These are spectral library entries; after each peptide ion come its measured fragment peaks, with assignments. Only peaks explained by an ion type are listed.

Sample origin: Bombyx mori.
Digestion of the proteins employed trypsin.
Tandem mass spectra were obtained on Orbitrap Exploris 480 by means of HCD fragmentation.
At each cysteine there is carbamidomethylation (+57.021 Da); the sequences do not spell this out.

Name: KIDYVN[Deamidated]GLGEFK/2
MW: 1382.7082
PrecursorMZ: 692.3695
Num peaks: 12
147.114 86 y1
242.188 14 b2
277.157 18 y2-NH3
294.184 67 y2
480.248 30 y4
650.356 50 y6
765.384 68 y7
864.454 27 y8
1090.547 14 b10
1124.526 28 y10-H2O
1142.545 100 y10
1255.640 28 y11
Probability correct: 0.90

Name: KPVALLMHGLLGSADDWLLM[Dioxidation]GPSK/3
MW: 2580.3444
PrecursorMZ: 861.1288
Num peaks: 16
314.173 80 y3-NH3
388.221 62 y4
465.770 28 b9-NH3++
474.282 100 b9++
530.823 50 b10++
551.253 51 y5
664.342 51 y6
753.475 27 b7
777.432 34 y7
963.509 41 y8
1078.528 22 y9
1193.573 29 y10
1264.595 22 y11
1408.659 70 y13
1521.733 35 y14
1691.841 24 y16
Probability correct: 0.90

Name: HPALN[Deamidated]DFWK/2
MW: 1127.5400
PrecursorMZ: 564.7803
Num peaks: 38
120.082 29 immonium F
129.103 29 y1-H2O
130.087 36 y1-NH3
141.103 18 int PA-CO
147.114 49 y1
159.093 100 immonium W
169.098 22 int PA
235.121 64 b2
282.184 5 int PAL
306.161 7 b3
316.167 7 y2-NH3
333.195 32 y2
334.155 6 int FW
344.149 5 int LN[Deamidated]D
378.130 6 int N[Deamidated]DF
397.211 16 int PALN[Deamidated]
415.185 7 int ALN[Deamidated]D
419.246 2 b4
480.264 17 y3
491.215 3 int LN[Deamidated]DF
496.252 5 y8++
512.238 22 int PALN[Deamidated]D
516.261 7 b5-H2O
534.267 6 b5
555.770 8 parent-H2O++
595.289 10 y4
631.291 35 b6-H2O
649.299 14 b6
659.306 11 int PALN[Deamidated]DF
710.316 9 y5
768.374 8 a7
778.356 19 b7-H2O
796.371 13 b7
823.405 17 y6
894.442 22 y7
964.439 5 b8-H2O
982.455 2 b8
991.495 27 y8
Probability correct: 0.99